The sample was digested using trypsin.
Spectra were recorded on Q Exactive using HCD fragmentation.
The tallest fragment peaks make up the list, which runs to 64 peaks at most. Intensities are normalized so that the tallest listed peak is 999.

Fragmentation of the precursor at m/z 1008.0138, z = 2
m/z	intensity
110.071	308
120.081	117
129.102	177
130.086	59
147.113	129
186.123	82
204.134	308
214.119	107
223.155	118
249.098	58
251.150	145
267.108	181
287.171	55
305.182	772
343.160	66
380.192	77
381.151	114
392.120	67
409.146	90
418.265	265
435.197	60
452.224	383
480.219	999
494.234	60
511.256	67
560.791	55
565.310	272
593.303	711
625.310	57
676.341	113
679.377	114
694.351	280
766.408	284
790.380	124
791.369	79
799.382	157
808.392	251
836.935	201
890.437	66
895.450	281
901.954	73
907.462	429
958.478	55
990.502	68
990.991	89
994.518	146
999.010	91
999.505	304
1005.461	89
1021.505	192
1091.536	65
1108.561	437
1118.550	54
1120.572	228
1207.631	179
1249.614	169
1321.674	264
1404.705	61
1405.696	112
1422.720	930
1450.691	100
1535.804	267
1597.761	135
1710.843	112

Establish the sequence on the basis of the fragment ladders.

A neutral mass of 2014.013 Da follows from the precursor at m/z 1008.0138 with charge 2+.

y ions, from the C-terminus, starting at water plus a proton (19.018):
y1 147.113: +128.095 = K
y2 204.134: +57.021 = G
y3 305.182: +101.048 = T
y4 418.265: +113.083 = L/I
y6 679.377: +261.112 = perhaps F + N (order unknown)
y7 766.408: +87.031 = S
y8 895.450: +129.042 = E
y9 994.518: +99.068 = V
y10 1108.561: +114.043 = N
y11 1207.631: +99.070 = V
y12 1321.674: +114.043 = N
y13 1422.720: +101.046 = T
y14 1535.804: +113.084 = L/I
Subtract the last y ion from the whole peptide (MH+): 479.22 = residues not identified by this step

b ladder from the N-terminus, baseline proton = 1.007:
b2 214.119: +213.112 = perhaps G + R, or N + V (order unknown)
b3 343.160: +129.041 = E
b4 480.219: +137.059 = H
b5 593.303: +113.084 = L/I
b6 694.351: +101.048 = T
b7 808.392: +114.041 = N
b8 907.462: +99.070 = V
b9 1021.505: +114.043 = N
b10 1120.572: +99.067 = V
b11 1249.614: +129.042 = E
b13 1450.691: +201.077 = perhaps N + S (order unknown)
b14 1597.761: +147.070 = F
b15 1710.843: +113.082 = L/I
Difference between MH+ less water and the last b ion: 286.17 = residues not identified by this step

The complement of y 679.377 lies 114.04 from b 1450.691: N

These singly charged ions give only part of the sequence: {213.112}EHLTNVNVESNFLTGK. L is written for L/I.

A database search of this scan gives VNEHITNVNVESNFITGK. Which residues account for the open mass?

213.112 = VN (calculated 213.111)
The whole peptide comes to 2014.012 Da, against 2014.013 measured.

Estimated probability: 99%
Fragment ions:
110.071 → imm. H
120.081 → imm. F
129.102 → y1-18
130.086 → y1-17
147.113 → y1
186.123 → a2
204.134 → y2
214.119 → b2
223.155 → HI-28 internal
249.098 → EH-18 internal
251.150 → HI internal
267.108 → EH internal
287.171 → y3-18
305.182 → y3
343.160 → b3
380.192 → EHI internal
381.151 → NEH internal
418.265 → y4
452.224 → a4
480.219 → b4
494.234 → NEHI internal
511.256 → b9(2+)
560.791 → b10(2+)
565.310 → a5
593.303 → b5
625.310 → b11(2+)
676.341 → b6-18
679.377 → y6
694.351 → b6
766.408 → y7
790.380 → b7-18
791.369 → b7-17
799.382 → b14(2+)
808.392 → b7
836.935 → y15(2+)
890.437 → b8-17
895.450 → y8
907.462 → b8
958.478 → y17(2+)
994.518 → y9
999.010 → parent-18(2+)
999.505 → parent-17(2+)
1021.505 → b9
1091.536 → y10-17
1108.561 → y10
1120.572 → b10
1207.631 → y11
1249.614 → b11
1321.674 → y12
1404.705 → y13-18
1405.696 → y13-17
1422.720 → y13
1450.691 → b13
1535.804 → y14
1597.761 → b14
1710.843 → b15